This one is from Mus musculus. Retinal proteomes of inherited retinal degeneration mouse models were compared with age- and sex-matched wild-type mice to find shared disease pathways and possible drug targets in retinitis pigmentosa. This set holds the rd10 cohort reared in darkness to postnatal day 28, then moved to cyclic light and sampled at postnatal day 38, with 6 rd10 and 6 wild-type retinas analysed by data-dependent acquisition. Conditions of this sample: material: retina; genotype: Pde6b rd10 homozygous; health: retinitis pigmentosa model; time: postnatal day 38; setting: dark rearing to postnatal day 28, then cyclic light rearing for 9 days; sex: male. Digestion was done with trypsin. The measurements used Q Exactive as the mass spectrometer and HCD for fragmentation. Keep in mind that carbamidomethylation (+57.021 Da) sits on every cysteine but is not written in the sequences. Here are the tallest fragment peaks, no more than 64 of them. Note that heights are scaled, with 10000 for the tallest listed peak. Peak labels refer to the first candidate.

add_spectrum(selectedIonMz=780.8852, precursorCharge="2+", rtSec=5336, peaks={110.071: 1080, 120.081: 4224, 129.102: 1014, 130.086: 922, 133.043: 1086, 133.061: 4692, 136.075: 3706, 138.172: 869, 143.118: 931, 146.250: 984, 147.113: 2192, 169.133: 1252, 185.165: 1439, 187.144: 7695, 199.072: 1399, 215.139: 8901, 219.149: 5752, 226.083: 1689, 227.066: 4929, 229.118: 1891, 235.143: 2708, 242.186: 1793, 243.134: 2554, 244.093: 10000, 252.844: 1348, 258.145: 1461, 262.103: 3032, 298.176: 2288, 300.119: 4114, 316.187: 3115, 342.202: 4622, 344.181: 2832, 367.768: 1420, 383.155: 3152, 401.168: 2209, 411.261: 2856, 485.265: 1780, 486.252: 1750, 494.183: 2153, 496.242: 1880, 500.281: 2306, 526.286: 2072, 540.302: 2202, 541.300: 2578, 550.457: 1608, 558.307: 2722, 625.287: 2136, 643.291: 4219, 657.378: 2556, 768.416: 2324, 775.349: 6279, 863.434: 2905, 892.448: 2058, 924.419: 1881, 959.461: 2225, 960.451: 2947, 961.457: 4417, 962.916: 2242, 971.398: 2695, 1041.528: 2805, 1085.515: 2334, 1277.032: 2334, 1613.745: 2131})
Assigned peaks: 133.061: y1 +N; 262.103: y2 +E; 775.349: y7; 215.139: b2 +TI; 316.187: b3 +T; 558.307: b5 +LE; 657.378: b6 +V; 244.093: y2-H2O; 298.176: b3-H2O; 411.261: b4-H2O; 540.302: b5-H2O; 768.416: b7-H2O; 187.144: a2; 300.119: internal-PSD; 342.202: internal-LEV; 344.181: internal-TLE; 401.168: internal-PSDT; 643.291: internal-PSDTIE
Suggested sequence: TITLEVEPSDTIEN [99%]
Mods: none; Elemental formula: C66H109N15O28; Theoretical neutral mass: 1559.7566 Da; Mass error: -0.5 ppm; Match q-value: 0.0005; Specificity: one end was not made by the enzyme